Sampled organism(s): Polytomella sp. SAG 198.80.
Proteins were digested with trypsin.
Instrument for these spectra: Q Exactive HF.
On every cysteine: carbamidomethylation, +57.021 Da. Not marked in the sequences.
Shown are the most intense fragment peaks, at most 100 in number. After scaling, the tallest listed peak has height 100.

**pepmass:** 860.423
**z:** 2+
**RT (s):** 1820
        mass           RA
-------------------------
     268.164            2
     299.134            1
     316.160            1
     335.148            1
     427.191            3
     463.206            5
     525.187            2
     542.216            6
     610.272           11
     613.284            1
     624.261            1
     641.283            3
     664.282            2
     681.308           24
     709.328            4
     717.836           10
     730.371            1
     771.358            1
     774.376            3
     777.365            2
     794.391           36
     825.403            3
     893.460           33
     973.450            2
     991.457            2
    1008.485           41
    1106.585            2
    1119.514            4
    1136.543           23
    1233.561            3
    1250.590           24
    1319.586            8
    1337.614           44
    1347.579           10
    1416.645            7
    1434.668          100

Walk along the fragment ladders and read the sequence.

Precursor m/z 860.423, charge 2+, neutral mass 1718.831 Da.

y ions in order from the C-terminus, measured from water plus a proton (19.018):
y2 335.148: +316.130 = a gap, perhaps C(+57.02) + R
y3 463.206: +128.058 = Q
y4 610.272: +147.066 = F
y5 681.308: +71.036 = A
y6 794.391: +113.083 = L/I
y7 893.460: +99.069 = V
y8 1008.485: +115.025 = D
y9 1136.543: +128.058 = Q
y10 1250.590: +114.047 = N
y11 1337.614: +87.024 = S
y12 1434.668: +97.054 = P
Step from the final y ion to the whole peptide (MH+): 285.17 = a stretch of undetermined residues

Partial sequence: [285.17]PSNQDVLAFQ[316.130]. Each L may be isoleucine.

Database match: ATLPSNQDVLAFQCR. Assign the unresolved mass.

ATL weighs 285.169, for the gap of 285.17.
C[+57.0215]R weighs 316.132, for the gap of 316.130.
Its calculated mass is 1718.841 Da, and the precursor gives 1718.831.

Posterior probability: 99%
Interpreted peaks:
ion	m/z
y2 +CR	335.148
y3 +Q	463.206
y4 +F	610.272
y5 +A	681.308
y6 +L	794.391
y7 +V	893.460
y8 +D	1008.485
y9 +Q	1136.543
y10 +N	1250.590
y11 +S	1337.614
y12 +P	1434.668
y12^2	717.836
y13^2 +L	774.376
y5-17	664.282
y6-17	777.365
y8-17	991.457
y9-17	1119.514
y10-17	1233.561
y12-18	1416.645
y12-17^2	709.328
b3-18	268.164
int PSN	299.134
int PSNQ	427.191
int PSNQD	542.216
int PSNQDV	641.283